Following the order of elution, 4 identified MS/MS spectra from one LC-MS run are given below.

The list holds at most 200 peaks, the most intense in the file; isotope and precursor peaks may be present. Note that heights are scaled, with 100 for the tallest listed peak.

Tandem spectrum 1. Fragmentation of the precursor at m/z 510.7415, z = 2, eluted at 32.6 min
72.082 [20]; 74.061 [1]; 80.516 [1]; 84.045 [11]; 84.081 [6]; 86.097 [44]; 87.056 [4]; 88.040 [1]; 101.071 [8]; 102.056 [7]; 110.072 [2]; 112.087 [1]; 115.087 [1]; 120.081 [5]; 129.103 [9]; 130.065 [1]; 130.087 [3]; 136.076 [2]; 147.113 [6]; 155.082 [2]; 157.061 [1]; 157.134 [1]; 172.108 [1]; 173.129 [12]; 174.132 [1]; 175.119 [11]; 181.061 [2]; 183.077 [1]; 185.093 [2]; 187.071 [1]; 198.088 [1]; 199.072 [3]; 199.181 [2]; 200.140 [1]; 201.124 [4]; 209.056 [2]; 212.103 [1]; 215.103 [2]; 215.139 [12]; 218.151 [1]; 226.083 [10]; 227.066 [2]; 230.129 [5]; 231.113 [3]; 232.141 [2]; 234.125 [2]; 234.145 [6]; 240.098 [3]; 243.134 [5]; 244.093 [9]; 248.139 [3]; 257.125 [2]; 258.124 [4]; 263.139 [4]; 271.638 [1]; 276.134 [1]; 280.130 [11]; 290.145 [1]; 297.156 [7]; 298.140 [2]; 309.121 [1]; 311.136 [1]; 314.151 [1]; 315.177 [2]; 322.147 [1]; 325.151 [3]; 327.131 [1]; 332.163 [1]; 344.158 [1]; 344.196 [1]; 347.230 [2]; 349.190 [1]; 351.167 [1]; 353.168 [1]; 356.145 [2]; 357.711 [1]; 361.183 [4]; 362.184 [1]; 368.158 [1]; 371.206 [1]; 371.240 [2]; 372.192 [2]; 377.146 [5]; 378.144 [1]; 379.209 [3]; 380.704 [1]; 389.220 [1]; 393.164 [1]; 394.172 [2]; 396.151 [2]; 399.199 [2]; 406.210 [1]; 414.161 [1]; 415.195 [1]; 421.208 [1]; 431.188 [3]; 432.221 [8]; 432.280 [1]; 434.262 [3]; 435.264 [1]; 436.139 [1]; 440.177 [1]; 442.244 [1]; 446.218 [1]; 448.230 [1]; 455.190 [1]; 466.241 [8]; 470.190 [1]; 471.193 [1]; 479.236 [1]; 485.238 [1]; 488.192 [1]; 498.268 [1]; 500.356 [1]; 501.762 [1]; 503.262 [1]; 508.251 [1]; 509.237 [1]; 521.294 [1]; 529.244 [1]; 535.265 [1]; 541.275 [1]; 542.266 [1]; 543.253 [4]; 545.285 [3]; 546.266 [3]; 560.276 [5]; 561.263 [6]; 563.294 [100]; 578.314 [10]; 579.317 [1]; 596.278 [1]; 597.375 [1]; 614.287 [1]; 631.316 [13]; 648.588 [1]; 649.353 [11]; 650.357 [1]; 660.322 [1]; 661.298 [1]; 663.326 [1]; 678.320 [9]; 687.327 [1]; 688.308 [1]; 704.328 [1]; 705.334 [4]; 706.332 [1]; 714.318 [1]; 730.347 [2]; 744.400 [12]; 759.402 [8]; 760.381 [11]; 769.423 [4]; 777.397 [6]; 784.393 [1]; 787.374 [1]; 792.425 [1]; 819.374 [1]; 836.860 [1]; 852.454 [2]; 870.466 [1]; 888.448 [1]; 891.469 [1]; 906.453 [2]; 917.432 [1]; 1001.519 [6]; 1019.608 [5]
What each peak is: 72.082 -> imm(V); 84.045 -> imm(E-H2O); 87.056 -> imm(N); 88.040 -> imm(D); 102.056 -> a1+; 112.087 -> imm(R-NH3); 120.081 -> imm(F); 175.119 -> y1+; 226.083 -> b2-H2O+; 227.066 -> b2-NH3+; 232.141 -> y2+; 244.093 -> b2+; 314.151 -> internal-PSF-H2O; 325.151 -> b3-H2O+; 332.163 -> internal-PSF; 379.209 -> y3+; 440.177 -> b4-H2O+; 446.218 -> y8++; 448.230 -> y4-H2O+; 466.241 -> y4+; 545.285 -> y5-H2O+; 546.266 -> y5-NH3+; 563.294 -> y5+; 661.298 -> y6-NH3+; 678.320 -> y6+; 777.397 -> y7+
Proposed sequence: ENVDPSFGR
Certainty: 99%
Bonds covered: 8 of 8

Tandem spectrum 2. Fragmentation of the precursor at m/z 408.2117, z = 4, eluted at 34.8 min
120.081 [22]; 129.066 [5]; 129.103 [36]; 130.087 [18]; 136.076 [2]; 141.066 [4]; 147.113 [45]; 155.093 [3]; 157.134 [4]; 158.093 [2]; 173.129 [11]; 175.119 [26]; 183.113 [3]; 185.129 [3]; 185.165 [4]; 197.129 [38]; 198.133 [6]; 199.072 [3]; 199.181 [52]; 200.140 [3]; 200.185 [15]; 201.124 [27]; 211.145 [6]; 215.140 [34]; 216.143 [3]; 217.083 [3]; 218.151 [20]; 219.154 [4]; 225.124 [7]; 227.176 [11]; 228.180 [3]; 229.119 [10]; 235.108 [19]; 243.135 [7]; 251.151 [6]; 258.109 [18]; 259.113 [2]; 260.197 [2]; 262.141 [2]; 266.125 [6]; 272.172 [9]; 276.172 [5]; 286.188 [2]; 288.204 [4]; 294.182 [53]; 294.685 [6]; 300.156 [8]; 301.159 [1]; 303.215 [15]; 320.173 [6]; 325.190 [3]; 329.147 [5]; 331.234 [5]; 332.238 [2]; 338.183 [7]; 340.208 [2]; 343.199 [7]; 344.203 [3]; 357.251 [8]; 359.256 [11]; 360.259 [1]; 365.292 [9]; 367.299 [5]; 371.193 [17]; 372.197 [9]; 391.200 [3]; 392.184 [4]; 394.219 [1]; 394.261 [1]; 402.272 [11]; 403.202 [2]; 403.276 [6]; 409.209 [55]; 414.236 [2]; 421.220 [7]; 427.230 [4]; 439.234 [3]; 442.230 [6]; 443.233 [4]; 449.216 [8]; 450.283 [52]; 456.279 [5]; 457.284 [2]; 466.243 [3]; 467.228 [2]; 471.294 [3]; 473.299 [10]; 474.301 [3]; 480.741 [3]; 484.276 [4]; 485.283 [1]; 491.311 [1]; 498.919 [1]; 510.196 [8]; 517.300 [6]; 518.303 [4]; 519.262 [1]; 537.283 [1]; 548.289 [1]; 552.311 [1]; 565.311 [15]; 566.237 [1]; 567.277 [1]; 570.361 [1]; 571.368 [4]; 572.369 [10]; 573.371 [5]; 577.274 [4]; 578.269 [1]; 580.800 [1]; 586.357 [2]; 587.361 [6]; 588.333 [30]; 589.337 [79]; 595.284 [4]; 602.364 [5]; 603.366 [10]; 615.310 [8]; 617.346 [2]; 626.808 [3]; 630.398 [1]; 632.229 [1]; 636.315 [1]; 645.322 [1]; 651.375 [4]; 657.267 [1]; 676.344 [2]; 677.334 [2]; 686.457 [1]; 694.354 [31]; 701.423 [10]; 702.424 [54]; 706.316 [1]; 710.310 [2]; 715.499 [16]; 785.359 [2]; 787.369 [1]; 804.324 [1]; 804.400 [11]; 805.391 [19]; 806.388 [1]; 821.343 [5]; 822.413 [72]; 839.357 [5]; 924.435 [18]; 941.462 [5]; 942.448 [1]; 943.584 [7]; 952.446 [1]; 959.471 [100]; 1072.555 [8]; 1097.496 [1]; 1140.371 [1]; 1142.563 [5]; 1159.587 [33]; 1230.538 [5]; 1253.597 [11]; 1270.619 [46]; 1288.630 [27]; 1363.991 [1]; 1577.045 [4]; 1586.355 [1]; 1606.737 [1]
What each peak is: 120.081 -> imm(F); 158.093 -> y1-NH3+; 175.119 -> y1+; 201.124 -> a2+; 229.119 -> b2+; 286.188 -> y2-NH3+; 303.215 -> y2+; 320.173 -> internal-SLH-H2O; 338.183 -> internal-SLH; 391.200 -> internal-DFK; 450.283 -> y3+; 466.243 -> internal-SLHQ; 467.228 -> internal-ESLH; 510.196 -> internal-HQED; 548.289 -> y4-NH3+; 565.311 -> y4+; 676.344 -> y5-H2O+; 694.354 -> y5+; 804.400 -> y6-H2O+; 805.391 -> y6-NH3+; 806.388 -> y6-NH3+ 13C; 822.413 -> y6+; 941.462 -> y7-H2O+; 942.448 -> y7-NH3+; 959.471 -> y7+; 1072.555 -> y8+; 1142.563 -> y9-NH3+; 1159.587 -> y9+; 1270.619 -> y10-H2O+; 1288.630 -> y10+
Proposed sequence: VELESLHQEDFKR
Certainty: 99%
Bonds covered: 11 of 12
Probably mixed in: ILADAIAK (2+), giving 147.113 -> y1+; 218.151 -> y2+; 227.176 -> b2+; 331.234 -> y3+; 402.272 -> y4+; 484.276 -> b5+; 517.300 -> y5+; 588.333 -> y6+; 701.423 -> y7+

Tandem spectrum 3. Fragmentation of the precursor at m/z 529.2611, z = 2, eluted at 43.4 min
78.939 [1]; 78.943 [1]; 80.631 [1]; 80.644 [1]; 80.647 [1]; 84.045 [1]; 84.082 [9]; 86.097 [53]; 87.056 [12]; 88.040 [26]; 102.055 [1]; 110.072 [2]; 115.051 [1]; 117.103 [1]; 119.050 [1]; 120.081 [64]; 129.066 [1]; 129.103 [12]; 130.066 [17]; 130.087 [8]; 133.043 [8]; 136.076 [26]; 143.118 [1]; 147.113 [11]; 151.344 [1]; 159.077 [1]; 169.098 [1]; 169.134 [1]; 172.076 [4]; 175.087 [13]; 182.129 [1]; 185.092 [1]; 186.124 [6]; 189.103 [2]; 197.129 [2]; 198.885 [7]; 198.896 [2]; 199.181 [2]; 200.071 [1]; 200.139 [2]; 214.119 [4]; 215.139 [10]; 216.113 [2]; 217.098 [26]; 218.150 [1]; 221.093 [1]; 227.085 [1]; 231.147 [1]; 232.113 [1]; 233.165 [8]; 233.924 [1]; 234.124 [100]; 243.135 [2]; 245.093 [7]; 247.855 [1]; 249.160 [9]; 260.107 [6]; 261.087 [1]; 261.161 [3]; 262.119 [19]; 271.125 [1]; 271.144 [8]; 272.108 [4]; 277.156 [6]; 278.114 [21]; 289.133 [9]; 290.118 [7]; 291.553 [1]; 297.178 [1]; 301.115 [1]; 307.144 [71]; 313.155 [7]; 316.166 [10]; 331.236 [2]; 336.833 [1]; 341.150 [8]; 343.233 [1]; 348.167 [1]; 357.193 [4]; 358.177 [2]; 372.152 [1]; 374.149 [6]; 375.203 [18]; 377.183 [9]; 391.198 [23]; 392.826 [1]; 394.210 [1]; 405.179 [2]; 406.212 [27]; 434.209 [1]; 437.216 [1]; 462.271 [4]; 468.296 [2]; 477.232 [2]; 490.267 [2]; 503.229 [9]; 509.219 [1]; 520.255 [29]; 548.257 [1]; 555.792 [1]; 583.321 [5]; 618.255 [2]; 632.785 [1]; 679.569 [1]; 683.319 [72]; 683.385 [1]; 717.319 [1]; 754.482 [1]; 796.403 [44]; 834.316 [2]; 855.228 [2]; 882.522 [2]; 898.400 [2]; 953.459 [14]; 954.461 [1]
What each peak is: 84.082 -> imm(K-NH3); 86.097 -> imm(L/I); 87.056 -> a1+; 120.081 -> imm(F); 129.103 -> y1-H2O+; 130.087 -> y1-NH3+; 133.043 -> imm(C(cam)); 136.076 -> imm(Y); 147.113 -> y1+; 186.124 -> internal-NV-CO; 214.119 -> internal-NV; 232.113 -> internal-VC[+57.0215]-CO; 233.165 -> internal-FL-CO; 234.124 -> a2+; 245.093 -> b2-NH3+; 249.160 -> internal-LY-CO; 260.107 -> internal-VC[+57.0215]; 261.161 -> internal-FL; 262.119 -> b2+; 277.156 -> internal-LY; 278.114 -> internal-YN; 289.133 -> y2-H2O+; 290.118 -> y2-NH3+; 307.144 -> y2+; 357.193 -> b3-H2O+; 358.177 -> b3-NH3+; 374.149 -> internal-NVC[+57.0215]; 375.203 -> b3+; 377.183 -> internal-YNV; 391.198 -> internal-LYN; 406.212 -> y3+; 490.267 -> internal-LYNV; 503.229 -> y4-NH3+; 520.255 -> y4+; 683.319 -> y5+; 796.403 -> y6+
Proposed sequence: NFLYNVC[+57.0215]K
Certainty: 99%
Bonds covered: 6 of 7

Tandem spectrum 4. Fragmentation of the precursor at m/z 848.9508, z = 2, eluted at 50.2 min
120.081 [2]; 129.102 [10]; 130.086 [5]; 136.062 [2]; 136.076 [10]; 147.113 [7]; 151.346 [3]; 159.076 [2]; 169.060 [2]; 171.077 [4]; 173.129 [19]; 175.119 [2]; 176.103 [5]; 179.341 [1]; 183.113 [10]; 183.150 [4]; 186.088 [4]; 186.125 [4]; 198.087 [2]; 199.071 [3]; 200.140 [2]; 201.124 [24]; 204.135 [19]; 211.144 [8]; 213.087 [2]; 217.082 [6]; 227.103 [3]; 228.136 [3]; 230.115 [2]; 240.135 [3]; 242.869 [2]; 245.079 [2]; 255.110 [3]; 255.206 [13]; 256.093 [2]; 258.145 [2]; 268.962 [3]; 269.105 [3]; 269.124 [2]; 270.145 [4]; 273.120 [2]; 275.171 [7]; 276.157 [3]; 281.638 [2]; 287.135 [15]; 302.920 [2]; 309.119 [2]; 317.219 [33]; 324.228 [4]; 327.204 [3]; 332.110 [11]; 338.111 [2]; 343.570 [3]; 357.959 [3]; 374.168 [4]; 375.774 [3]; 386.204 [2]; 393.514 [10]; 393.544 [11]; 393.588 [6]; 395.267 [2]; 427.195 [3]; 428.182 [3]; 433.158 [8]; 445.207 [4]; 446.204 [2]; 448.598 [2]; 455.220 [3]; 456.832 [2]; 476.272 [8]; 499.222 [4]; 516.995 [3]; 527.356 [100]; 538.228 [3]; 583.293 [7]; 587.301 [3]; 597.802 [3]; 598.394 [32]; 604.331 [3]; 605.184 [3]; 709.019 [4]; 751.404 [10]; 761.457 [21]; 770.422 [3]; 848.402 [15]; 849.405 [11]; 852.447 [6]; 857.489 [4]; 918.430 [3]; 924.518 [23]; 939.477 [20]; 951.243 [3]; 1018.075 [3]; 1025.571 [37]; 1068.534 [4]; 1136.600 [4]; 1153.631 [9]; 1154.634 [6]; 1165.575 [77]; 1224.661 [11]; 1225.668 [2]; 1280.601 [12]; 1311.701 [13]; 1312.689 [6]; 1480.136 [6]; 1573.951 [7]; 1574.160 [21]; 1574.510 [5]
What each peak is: 129.102 -> y1-H2O+; 130.086 -> y1-NH3+; 136.076 -> imm(Y); 147.113 -> y1+; 159.076 -> internal-TG; 173.129 -> a2+; 183.113 -> b2-H2O+; 183.150 -> internal-PI-CO; 186.088 -> internal-GQ; 186.125 -> y2-H2O+; 201.124 -> b2+; 204.135 -> y2+; 211.144 -> internal-PI; 230.115 -> internal-QT; 240.135 -> b3-H2O+; 255.110 -> internal-GQS-H2O; 258.145 -> b3+; 269.124 -> internal-TGQ-H2O; 273.120 -> internal-GQS; 287.135 -> internal-TGQ; 317.219 -> y3+; 324.228 -> internal-PIL; 374.168 -> internal-TGQS; 386.204 -> b4+; 395.267 -> internal-APIL; 428.182 -> internal-TYY; 499.222 -> internal-TYYA; 527.356 -> y5+; 598.394 -> y6+; 761.457 -> y7+; 918.430 -> b9-H2O+; 924.518 -> y8+; 1025.571 -> y9+; 1136.600 -> y10-NH3+; 1153.631 -> y10+; 1154.634 -> y10+ 13C; 1224.661 -> y11+; 1225.668 -> y11+ 13C; 1311.701 -> y12+
Proposed sequence: VTGQSAQTYYAPILGK
Certainty: 99%
Bonds covered: 13 of 15
Probably mixed in: VTSEDPESTFQSLEK (2+), giving 276.157 -> y2+; 476.272 -> y4+; 604.331 -> y5+; 751.404 -> y6+; 852.447 -> y7+; 939.477 -> y8+; 1165.575 -> y10+; 1280.601 -> y11+

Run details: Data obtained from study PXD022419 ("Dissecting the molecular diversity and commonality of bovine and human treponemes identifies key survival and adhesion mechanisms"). The sample: organism: Treponema phagedenis; material: cell pellet. The sample was digested using trypsin. The measurements were made on Q Exactive.